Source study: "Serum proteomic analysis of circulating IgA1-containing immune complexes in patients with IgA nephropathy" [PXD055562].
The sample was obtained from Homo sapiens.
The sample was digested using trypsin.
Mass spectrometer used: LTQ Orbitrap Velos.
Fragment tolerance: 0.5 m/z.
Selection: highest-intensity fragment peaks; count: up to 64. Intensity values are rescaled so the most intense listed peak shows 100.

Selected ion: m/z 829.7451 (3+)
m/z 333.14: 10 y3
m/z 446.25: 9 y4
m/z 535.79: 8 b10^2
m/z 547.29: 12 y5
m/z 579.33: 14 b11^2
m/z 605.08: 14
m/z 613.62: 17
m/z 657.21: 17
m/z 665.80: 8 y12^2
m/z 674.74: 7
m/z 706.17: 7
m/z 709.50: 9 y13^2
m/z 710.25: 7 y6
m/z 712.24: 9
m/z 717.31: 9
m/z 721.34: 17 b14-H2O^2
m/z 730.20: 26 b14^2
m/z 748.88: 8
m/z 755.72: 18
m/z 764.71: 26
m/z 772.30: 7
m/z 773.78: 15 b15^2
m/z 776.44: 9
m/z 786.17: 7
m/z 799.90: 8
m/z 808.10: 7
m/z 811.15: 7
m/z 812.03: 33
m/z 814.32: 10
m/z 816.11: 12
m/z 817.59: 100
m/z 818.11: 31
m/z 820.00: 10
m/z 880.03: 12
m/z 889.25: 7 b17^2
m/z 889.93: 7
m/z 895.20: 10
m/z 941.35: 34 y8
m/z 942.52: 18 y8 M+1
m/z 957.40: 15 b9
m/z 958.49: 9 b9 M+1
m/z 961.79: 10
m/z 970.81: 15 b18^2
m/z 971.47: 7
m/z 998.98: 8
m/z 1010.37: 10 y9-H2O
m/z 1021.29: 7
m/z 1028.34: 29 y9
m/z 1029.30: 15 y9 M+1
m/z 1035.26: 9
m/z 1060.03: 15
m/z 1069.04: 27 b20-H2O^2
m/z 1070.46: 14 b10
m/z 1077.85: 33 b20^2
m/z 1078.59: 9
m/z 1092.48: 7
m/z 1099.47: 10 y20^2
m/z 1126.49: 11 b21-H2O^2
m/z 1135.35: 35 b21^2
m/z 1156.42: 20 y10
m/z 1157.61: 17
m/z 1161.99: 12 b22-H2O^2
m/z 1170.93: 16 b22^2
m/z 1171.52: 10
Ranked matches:
#1 GMTRPLSTLISSSQSCQYTLDAK - 99%
PTMs: none
Chemical formula: C104H175N29O37S2
Monoisotopic mass: 2486.2145 Da
Explained intensity: 48%
Backbone bonds with an ion: 13 of 22
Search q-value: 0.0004
Taxon: Homo sapiens
Order not shown by the fragments: G1-T3, R4-L9, C16-Q17